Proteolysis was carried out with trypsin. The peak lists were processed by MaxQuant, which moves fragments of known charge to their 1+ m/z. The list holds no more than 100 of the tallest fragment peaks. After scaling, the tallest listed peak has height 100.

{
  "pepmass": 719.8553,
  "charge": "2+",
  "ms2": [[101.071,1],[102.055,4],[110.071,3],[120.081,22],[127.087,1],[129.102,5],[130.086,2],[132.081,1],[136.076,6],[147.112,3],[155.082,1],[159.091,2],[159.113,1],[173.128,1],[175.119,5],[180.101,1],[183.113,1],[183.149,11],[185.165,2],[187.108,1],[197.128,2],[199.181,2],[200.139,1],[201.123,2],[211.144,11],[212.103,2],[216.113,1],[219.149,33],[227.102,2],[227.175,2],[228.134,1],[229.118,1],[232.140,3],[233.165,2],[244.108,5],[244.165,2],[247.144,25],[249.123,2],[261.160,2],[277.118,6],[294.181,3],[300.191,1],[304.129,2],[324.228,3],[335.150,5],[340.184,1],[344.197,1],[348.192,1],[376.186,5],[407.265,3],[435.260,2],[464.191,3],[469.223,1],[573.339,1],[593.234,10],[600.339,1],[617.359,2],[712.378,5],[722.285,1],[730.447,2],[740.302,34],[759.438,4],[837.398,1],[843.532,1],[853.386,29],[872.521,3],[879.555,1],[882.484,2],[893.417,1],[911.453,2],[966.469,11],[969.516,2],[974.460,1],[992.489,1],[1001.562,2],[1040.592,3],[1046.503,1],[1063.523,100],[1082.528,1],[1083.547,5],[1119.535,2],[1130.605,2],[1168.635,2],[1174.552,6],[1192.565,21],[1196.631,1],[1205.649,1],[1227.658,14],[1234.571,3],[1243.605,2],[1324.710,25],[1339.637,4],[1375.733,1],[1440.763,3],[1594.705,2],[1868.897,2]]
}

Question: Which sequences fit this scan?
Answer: VFEPLLFEEC[Carbamidomethyl]R (secure)

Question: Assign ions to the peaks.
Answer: immonium E at 102.055 | immonium F at 120.081 | y1 at 175.119 | int PL-CO at 183.149 | int LL-CO at 199.181 | int PL at 211.144 | a2 at 219.149 | int EP at 227.102 | int LL at 227.175 | int LF-CO at 233.165 | b2 at 247.144 | int FE-CO at 249.123 | int LF at 261.160 | int FE at 277.118 | int PLL at 324.228 | y2 at 335.150 | int EPL at 340.184 | a3 at 348.192 | b3 at 376.186 | y3 at 464.191 | y4 at 593.234 | int PLLFE at 600.339 | y5-H2O at 722.285 | y5 at 740.302 | y6 at 853.386 | y7 at 966.469 | y8-NH3 at 1046.503 | y8 at 1063.523 | y9-H2O at 1174.552 | y9 at 1192.565 | y10 at 1339.637

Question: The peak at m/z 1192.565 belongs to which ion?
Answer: m/z 1192.565 is due to y9, that is, the last 9 residues (EPLLFEECR), charge 1+.

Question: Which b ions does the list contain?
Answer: b2 and b3.

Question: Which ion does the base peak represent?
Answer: That peak, m/z 1063.523, is y8: the last 8 residues (PLLFEECR), charge 1+.

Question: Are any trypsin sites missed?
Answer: Zero missed sites.